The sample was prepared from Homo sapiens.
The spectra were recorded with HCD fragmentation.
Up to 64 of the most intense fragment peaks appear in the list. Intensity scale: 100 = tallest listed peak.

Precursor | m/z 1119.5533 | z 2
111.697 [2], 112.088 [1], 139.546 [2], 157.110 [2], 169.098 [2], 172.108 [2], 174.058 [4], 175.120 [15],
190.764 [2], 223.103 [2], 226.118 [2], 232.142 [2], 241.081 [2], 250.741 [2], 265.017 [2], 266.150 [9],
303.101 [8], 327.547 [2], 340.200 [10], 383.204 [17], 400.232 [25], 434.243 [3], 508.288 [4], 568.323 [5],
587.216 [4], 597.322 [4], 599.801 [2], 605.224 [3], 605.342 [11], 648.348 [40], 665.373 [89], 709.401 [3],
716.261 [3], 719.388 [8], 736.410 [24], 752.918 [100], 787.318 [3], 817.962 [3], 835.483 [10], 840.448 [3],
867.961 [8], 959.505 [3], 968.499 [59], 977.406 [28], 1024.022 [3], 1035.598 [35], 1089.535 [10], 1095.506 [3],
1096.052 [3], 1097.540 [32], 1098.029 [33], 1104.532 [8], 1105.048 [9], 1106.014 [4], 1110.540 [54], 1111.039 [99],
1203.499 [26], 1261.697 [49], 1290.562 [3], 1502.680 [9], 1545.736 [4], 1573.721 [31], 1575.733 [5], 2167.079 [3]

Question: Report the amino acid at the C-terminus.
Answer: Residue: arginine (R).

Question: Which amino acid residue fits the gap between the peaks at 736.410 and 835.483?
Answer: The difference is 99.073, which corresponds to valine (V), residue mass 99.068.

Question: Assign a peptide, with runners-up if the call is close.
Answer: (ac)-MESNTESRPESLVAPPAPAGR [confident]

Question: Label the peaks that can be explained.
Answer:
Imm-R-NH3: 112.088
y1-H2O: 157.110
int. AP: 169.098
b1: 174.058
y1: 175.120
int. PAG: 226.118
y2: 232.142
int. APP: 266.150
b2: 303.101
y4-NH3: 383.204
y4: 400.232
int. PPAPA: 434.243
y6: 568.323
b5-H2O: 587.216
int. PESLVA: 597.322
b5: 605.224
y7-NH3: 648.348
y7: 665.373
y14 2+: 709.401
b6-H2O: 716.261
y8-NH3: 719.388
y8: 736.410
y15 2+: 752.918
y9: 835.483
y17 2+: 867.961
y19-H2O 2+: 959.505
y19 2+: 968.499
b8: 977.406
y20-H2O 2+: 1024.022
y11: 1035.598
precursor-H2O 2+: 1110.540
precursor-NH3 2+: 1111.039
b10: 1203.499
y13: 1261.697
b13: 1502.680
a14: 1545.736
b14: 1573.721

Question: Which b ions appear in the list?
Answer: b1, b2, b5, b8, b10, b13 and b14.

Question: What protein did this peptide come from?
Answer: Photoreceptor-specific nuclear receptor (NR2E3, Q9Y5X4), residues 135 to 155.

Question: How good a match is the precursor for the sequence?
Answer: Calculated m/z: 1119.5446; error: +7.8 ppm.

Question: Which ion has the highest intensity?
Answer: That peak, m/z 752.918, is y15 2+: the last 15 residues (SRPESLVAPPAPAGR), charge 2+.